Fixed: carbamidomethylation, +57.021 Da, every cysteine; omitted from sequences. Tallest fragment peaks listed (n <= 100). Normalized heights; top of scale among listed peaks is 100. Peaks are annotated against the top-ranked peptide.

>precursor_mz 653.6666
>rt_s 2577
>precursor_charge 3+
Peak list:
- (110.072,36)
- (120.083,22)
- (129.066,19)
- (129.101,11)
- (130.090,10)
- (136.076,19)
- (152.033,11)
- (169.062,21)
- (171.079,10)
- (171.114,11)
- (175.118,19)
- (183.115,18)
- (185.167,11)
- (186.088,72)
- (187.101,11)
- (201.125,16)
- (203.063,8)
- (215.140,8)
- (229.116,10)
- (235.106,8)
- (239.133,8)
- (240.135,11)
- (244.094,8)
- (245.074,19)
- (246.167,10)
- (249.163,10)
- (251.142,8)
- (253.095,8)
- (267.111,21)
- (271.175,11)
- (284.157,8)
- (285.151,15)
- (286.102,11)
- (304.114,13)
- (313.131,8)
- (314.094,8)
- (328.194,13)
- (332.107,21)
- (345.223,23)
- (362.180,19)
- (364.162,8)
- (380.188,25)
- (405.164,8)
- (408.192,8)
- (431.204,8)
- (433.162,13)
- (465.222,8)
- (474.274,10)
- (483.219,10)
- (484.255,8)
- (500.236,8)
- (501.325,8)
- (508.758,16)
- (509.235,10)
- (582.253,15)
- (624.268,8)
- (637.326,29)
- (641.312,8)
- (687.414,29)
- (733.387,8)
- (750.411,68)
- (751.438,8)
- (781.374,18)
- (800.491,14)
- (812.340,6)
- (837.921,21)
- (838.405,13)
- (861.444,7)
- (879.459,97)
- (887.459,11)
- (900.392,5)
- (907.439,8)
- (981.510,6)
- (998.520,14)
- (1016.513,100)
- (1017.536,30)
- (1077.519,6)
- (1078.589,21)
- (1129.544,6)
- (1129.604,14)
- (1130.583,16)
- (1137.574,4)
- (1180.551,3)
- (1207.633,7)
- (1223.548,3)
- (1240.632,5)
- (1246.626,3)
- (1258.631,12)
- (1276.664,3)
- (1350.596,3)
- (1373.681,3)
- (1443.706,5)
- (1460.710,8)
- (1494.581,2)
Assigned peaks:
175.118: y1 +R
345.223: y3 +GL
474.274: y4 +E
637.326: y5 +Y
750.411: y6 +L
879.459: y7 +E
1016.513: y8 +H
508.758: y8++
1129.604: y9 +L
1258.631: y10 +E
1373.681: y11 +D
1460.710: y12 +S
781.374: y13++ +T
837.921: y14++ +L
887.459: y15++ +V
186.088: b2 +GQ
285.151: b3 +V
271.175: y2-NH3
328.194: y3-NH3
733.387: y6-NH3
861.444: y7-H2O
998.520: y8-H2O
1240.632: y10-H2O
169.062: b2-NH3
171.114: int(GL)
215.140: int(LT)
245.074: int(DE)
286.102: int(TSD-H2O)
304.114: int(TSD)
332.107: int(SDE)
509.235: int(ELHE)
110.072: immonium H
136.076: immonium Y
Peptide: GQVLTSDELHELYEGLR (confidence 0.99)
Formula: C85H135N23O30
Intensity explained: 55%
Bond coverage: 14 of 16
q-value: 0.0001
Protein match: Pyridoxal kinase (PDXK, G1U2B5)
Protein positions: 54-70
Neutral mass: 1957.978 Da
Order not fixed by the main ion series: G1-Q2, G15-L16

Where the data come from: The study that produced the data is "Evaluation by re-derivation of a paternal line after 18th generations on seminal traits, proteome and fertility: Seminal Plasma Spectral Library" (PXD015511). The sample was sourced from Oryctolagus cuniculus. Sample details: strain: paternal line R; material: seminal plasma; extract: 1D SDS-PAGE gel slices, in-gel trypsin digest. The proteins were cleaved with trypsin. The mass spectrometer used for acquisition was TripleTOF 5600.